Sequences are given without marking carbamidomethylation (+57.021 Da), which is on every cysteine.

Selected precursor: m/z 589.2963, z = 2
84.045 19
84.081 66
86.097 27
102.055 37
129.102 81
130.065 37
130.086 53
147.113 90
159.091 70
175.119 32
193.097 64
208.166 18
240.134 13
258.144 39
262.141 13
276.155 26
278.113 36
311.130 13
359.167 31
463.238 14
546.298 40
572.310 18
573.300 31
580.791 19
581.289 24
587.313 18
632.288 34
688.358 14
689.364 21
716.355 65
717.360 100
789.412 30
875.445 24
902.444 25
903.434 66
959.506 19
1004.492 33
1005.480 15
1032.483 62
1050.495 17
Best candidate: RISTEEWEK - 0.99
Molecular formula: C51H80N14O18
Calculated mass: 1176.5775 Da
Matched intensity: 42%
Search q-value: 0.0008
From protein: Branched-chain-amino-acid aminotransferase (RAM_11100, A0A9R0U7N7)
Protein positions: 259-267
Observed mass: 1176.578 Da
Interpreted peaks:
84.045 19 immonium E-H2O
84.081 66 immonium K-NH3
86.097 27 immonium L/I
102.055 37 immonium E
129.102 81 y1-H2O
130.065 37 unassigned
130.086 53 y1-NH3
147.113 90 y1
159.091 70 immonium W
175.119 32 unassigned
193.097 64 unassigned
208.166 18 unassigned
240.134 13 unassigned
258.144 39 y2-H2O
262.141 13 unassigned
276.155 26 y2
278.113 36 unassigned
311.130 13 unassigned
359.167 31 unassigned
463.238 14 unassigned
546.298 40 unassigned
572.310 18 unassigned
573.300 31 unassigned
580.791 19 unassigned
581.289 24 unassigned
587.313 18 b5
632.288 34 unassigned
688.358 14 a6
689.364 21 unassigned
716.355 65 b6
717.360 100 unassigned
789.412 30 unassigned
875.445 24 unassigned
902.444 25 unassigned
903.434 66 unassigned
959.506 19 unassigned
1004.492 33 unassigned
1005.480 15 unassigned
1032.483 62 unassigned
1050.495 17 unassigned

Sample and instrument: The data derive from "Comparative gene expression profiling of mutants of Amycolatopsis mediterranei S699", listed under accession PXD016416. The sample derives from Amycolatopsis mediterranei S699. The sample: material: cells. The peptides result from digestion with trypsin. The experiment used Q Exactive as its mass spectrometer.